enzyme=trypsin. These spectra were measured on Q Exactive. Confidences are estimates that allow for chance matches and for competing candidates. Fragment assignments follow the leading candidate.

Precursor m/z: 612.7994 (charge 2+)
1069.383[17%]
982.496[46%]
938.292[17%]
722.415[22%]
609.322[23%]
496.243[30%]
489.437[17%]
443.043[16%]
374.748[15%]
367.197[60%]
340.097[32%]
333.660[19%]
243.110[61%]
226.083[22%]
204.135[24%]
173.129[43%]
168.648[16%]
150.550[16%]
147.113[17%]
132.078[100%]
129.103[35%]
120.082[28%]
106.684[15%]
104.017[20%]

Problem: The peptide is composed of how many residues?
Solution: Peptide length = 10 residues.

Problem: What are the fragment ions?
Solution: 129.103 is y1-H2O | 147.113 is y1 | 204.135 is y2 | 226.083 is b2-NH3 | 243.110 is b2 | 367.197 is y3 | 496.243 is y4 | 609.322 is y5 | 722.415 is y6 | 982.496 is y8

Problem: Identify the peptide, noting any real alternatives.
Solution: {"NQMELLEYGK": "99%"}

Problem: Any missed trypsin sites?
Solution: Missed cleavages: none.

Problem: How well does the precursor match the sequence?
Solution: The mass error is -1.1 ppm, as the calculated m/z is 612.8001.

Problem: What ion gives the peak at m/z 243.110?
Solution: m/z 243.110 corresponds to b2, i.e. the first 2 residues (NQ), charge 1+.